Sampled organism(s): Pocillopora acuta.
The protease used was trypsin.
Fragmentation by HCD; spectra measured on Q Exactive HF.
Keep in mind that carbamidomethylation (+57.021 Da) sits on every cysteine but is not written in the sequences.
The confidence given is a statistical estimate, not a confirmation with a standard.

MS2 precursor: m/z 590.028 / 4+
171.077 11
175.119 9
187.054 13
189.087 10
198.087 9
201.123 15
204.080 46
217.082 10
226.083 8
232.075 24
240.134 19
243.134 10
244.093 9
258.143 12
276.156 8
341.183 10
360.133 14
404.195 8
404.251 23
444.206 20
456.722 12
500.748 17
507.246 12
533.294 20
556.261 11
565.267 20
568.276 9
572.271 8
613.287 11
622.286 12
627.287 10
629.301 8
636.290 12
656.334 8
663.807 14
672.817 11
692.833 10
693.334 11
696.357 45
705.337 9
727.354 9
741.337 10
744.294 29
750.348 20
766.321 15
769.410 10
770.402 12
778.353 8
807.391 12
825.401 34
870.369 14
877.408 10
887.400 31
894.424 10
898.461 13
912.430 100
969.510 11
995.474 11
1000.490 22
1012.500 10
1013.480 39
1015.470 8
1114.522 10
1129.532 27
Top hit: CAQLREELENTTSEYEKEK (secure, 99%)
Modifications: only the fixed ones
Molecular formula: C97H157N27O39S
Calculated mass: 2356.0853 Da
Share of listed intensity explained: 68%
Bond coverage: 13 of 18
Order not fixed by the main ion series: C1-A2, L4-E7, E18-K19
Annotation: y2+ at 276.16, y3+ at 404.25, y4+ at 533.29, y5+ at 696.36, y6+ at 825.40, y7+ at 912.43, y7++ at 456.72, y8+ at 1013.48, y8++ at 507.25, y9+ at 1114.52, b2+ at 232.08, b3+ at 360.13, b7+ at 887.40, b7++ at 444.21, b8+ at 1000.49, b8++ at 500.75, b9+ at 1129.53, b9++ at 565.27, b10++ at 622.29, b11++ at 672.82, y2-H2O+ at 258.14, y6-H2O+ at 807.39, y6-H2O++ at 404.20, y7-H2O+ at 894.42, y8-H2O+ at 995.47, b6-NH3+ at 741.34, b9-H2O++ at 556.26, b10-H2O++ at 613.29, b11-H2O++ at 663.81, a2+ at 204.08, internal-TS-H2O at 171.08, internal-TS at 189.09, internal-SE at 217.08, internal-EN-H2O at 226.08, internal-EL at 243.13, internal-EN at 244.09